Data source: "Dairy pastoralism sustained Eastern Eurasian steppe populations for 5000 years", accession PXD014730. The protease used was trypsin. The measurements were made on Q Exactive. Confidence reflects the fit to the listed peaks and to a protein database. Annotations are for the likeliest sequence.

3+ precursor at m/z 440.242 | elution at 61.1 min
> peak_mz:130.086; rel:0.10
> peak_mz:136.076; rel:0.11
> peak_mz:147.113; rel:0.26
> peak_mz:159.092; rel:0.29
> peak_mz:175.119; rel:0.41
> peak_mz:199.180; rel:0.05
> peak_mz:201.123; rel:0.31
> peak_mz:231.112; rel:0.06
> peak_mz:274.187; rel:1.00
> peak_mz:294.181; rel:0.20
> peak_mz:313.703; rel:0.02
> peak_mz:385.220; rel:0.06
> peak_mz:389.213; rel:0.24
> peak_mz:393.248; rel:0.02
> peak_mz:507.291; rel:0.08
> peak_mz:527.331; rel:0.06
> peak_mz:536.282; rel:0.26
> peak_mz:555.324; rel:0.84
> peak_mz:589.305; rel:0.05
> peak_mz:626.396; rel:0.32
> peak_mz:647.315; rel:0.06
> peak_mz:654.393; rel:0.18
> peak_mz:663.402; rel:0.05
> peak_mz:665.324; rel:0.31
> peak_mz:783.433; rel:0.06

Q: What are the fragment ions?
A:
m/z 175.119: y1
m/z 274.187: y2
m/z 385.220: b3
m/z 389.213: y3
m/z 527.331: a5
m/z 536.282: y4
m/z 555.324: b5
m/z 626.396: a6
m/z 647.315: y5-H2O
m/z 654.393: b6
m/z 665.324: y5
m/z 783.433: b7

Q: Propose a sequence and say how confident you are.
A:
1) LRDLGVEFDVR (confidence 99%)

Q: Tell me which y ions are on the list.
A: y1, y2, y3, y4 and y5.